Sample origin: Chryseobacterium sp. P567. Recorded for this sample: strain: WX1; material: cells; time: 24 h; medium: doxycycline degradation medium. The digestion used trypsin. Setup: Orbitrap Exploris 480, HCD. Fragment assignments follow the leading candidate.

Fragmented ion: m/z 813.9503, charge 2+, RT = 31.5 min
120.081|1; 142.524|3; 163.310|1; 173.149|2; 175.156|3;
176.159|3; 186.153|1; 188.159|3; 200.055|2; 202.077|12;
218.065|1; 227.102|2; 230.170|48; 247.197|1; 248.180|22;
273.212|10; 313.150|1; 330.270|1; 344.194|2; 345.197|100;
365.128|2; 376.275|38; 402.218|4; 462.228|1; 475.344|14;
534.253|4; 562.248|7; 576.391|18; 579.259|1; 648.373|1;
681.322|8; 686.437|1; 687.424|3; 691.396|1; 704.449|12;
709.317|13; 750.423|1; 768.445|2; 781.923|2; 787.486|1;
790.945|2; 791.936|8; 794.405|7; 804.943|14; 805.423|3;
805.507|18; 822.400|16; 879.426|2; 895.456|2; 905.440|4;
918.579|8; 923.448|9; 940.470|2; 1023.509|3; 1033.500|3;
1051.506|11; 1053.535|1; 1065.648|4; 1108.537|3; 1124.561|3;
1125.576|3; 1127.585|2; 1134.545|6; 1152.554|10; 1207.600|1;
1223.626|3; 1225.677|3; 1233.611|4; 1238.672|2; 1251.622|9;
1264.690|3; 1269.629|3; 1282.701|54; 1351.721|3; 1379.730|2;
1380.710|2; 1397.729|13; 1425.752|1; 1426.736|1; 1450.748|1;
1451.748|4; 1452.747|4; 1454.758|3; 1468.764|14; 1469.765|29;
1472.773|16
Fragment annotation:
mz,ion
376.275,y1 +K[TMT6plex]
475.344,y2 +V
576.391,y3 +T
704.449,y4 +Q
918.579,y6 +LT
1065.648,y7 +F
1225.677,y8 +C[Carbamidomethyl]
1282.701,y9 +G
345.197,b1 +[TMT6plex]-N[Deamidated]
402.218,b2 +G
562.248,b3 +C[Carbamidomethyl]
709.317,b4 +F
822.400,b5 +L
923.448,b6 +T
1051.506,b7 +Q
1152.554,b8 +T
1251.622,b9 +V
686.437,y4-H2O
687.424,y4-NH3
787.486,y5-H2O
1264.690,y9-H2O
905.440,b6-H2O
1033.500,b7-H2O
1134.545,b8-H2O
1233.611,b9-H2O
534.253,a3
681.322,a4
794.405,a5
895.456,a6
1023.509,a7
1124.561,a8
1223.626,a9
804.943,parent-H2O 2+
365.128,internal GC[Carbamidomethyl]F
120.081,imm F
230.170,cleaved tag
Peptide: [TMT6plex]-N[Deamidated]GC[Carbamidomethyl]FLTQTVK[TMT6plex]
Confidence: near certain
Modified residues: a TMT 6/10/11-plex tag on the N-terminus, deamidation on N1, carbamidomethylation on C3 and a TMT 6/10/11-plex tag on K10
Molecular formula: C66[13C]8H121N15[15N]2O21S
Calculated mass: 1625.8853 Da
Mass error: +0.5 ppm
Intensity explained: 67%
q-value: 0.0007
Order not shown by the fragments: none